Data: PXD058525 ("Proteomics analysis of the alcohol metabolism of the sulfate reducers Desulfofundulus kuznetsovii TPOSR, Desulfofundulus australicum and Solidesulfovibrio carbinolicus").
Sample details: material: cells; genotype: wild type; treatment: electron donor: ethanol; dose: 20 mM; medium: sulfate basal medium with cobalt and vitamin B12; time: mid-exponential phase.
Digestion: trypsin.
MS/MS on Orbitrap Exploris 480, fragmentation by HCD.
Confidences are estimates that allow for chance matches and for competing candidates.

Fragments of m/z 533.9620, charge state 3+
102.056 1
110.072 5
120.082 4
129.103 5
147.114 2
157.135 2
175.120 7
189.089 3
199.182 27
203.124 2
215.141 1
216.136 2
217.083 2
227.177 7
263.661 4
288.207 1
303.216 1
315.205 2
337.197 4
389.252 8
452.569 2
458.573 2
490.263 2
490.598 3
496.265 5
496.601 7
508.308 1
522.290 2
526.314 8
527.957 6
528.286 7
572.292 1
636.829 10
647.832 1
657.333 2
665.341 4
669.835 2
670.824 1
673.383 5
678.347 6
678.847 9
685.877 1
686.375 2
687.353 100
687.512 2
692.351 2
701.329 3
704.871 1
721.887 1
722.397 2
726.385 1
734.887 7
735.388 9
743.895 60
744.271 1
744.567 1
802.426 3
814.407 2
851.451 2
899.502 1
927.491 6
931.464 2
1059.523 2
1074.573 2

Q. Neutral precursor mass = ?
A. Subtract 1.00728 from the m/z and multiply the result by 3: 1598.864 Da.

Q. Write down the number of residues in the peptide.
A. 13 residues in total.

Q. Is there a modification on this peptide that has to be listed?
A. None.

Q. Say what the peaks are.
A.
  175.120 y1 +R
  288.207 y2 +L
  389.252 y3 +T
  526.314 y4 +H
  263.661 y4^2
  673.383 y5 +F
  337.197 y5^2
  802.426 y6 +E
  931.464 y7 +E
  1059.523 y8 +Q
  636.829 y10^2 +GR
  687.353 y11^2 +T
  458.573 y11^3
  743.895 y12^2 +L
  496.265 y12^3
  227.177 b2 +IL
  927.491 b8
  1074.573 b9 +F
  508.308 y4-H2O
  678.347 y11-H2O^2
  678.847 y11-NH3^2
  734.887 y12-H2O^2
  735.388 y12-NH3^2
  647.832 b11-H2O^2
  704.871 b12-NH3^2
  199.182 a2
  899.502 a8
  527.957 parent-H2O^3
  528.286 parent-NH3^3
  215.141 internal LT
  102.056 E immonium
  110.072 H immonium
  120.082 F immonium
  496.601 y12^3+i

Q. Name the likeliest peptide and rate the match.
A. ILTGRQEEFHTLR
Estimated confidence: 99%